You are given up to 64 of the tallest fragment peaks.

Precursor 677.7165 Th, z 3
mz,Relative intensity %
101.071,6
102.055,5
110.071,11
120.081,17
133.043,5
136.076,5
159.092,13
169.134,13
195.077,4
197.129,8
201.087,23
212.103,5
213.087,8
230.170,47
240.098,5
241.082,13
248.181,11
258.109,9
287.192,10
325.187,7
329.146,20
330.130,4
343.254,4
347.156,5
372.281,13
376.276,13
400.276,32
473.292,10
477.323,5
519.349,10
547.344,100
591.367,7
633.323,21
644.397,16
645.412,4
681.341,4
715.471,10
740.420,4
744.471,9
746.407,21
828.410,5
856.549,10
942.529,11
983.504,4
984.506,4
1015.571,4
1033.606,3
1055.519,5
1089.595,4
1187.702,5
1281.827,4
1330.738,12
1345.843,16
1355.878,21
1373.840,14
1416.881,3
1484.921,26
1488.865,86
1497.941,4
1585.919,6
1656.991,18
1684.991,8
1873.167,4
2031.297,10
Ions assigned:
y3 +QEA: 347.156
y7: 1015.571
b1 +[TMT6plex]-G: 287.192
b2 +I: 400.276
b3 +F: 547.344
b4 +P: 644.397
b6 +VL: 856.549
b8 +C[Carbamidomethyl]K[TMT6plex]: 1373.840
b9 +D: 1488.865
b10 +P: 1585.919
b11 +V: 1684.991
y2-18: 201.087
y3-18: 329.146
y3-17: 330.130
a2: 372.281
a3: 519.349
a8: 1345.843
a11: 1656.991
internal PV-28: 169.134
internal PV: 197.129
internal DP: 213.087
internal QE-18: 240.098
internal QE: 258.109
internal PVQ: 325.187
internal K[TMT6plex]D: 473.292
internal C[Carbamidomethyl]K[TMT6plex]D: 633.323
internal LC[Carbamidomethyl]K[TMT6plex]D: 746.407
internal PVLC[Carbamidomethyl]K[TMT6plex]D: 942.529
Q immonium: 101.071
E immonium: 102.055
F immonium: 120.081
C(cam) immonium: 133.043
cleaved tag: 230.170
Putative IDs: {"[TMT6plex]-GIFPVLC[Carbamidomethyl]K[TMT6plex]DPVQEA": "99%"}
PTMs: a TMT 6/10/11-plex tag on the N-terminus, carbamidomethylation on C7 and a TMT 6/10/11-plex tag on K8; Formula: C87[13C]8H153N19[15N]2O25S; Monoisotopic mass: 2030.1276 Da; Matched intensity: 71%; Neutral mass: 2030.128 Da; Specificity: one end was not made by the enzyme; Order not shown by the fragments: V5-L6, Q12-A14

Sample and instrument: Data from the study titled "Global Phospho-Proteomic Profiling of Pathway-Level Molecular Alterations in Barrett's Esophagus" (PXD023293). Taxon: Homo sapiens. Recorded for this sample: material: esophageal biopsy; multiplexed: Barrett's esophagus, paired adjacent normal and non-Barrett's control biopsies. The digesting enzyme was trypsin. Spectrometer: Q Exactive HF-X. Peaks come from MaxQuant's processed lists, in which most multiply charged fragments are given as 1+.